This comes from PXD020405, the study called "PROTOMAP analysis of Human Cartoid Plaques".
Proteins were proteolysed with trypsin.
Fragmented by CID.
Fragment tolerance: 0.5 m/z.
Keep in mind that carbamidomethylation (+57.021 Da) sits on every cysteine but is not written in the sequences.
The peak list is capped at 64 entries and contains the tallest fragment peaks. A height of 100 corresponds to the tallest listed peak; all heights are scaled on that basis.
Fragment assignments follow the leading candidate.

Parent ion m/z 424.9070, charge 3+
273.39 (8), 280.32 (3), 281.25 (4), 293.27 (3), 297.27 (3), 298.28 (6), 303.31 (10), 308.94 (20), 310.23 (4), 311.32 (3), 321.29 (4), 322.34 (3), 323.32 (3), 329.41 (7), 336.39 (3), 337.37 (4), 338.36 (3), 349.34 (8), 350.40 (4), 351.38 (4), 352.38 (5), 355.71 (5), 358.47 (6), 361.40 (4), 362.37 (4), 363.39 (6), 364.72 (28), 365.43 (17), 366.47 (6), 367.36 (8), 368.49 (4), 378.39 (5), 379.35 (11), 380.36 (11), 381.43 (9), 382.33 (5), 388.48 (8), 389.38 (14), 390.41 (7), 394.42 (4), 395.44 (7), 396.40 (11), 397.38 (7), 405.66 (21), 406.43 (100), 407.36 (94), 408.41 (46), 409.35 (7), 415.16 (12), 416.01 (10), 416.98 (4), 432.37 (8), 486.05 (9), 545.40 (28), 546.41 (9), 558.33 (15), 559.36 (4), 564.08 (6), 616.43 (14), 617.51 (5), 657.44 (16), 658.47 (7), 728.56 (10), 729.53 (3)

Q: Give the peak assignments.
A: y3 303.31 | y4 432.37 | y5 545.40 | y5^2 273.39 | y6 616.43 | y6^2 308.94 | b5 558.33 | b6 657.44 | b7 728.56 | b7^2 364.72 | b9^2 486.05 | y5 13C 546.41 | b5 13C 559.36 | y6 13C 617.51 | b6 13C 658.47 | b7 13C 729.53

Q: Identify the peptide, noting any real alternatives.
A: LSEIDVALEGVK - 0.99

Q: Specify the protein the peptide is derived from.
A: EF-hand domain-containing protein D1 (EFHD1, Q9BUP0), residues 175 to 186.

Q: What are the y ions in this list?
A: y3, y4, y5 and y6.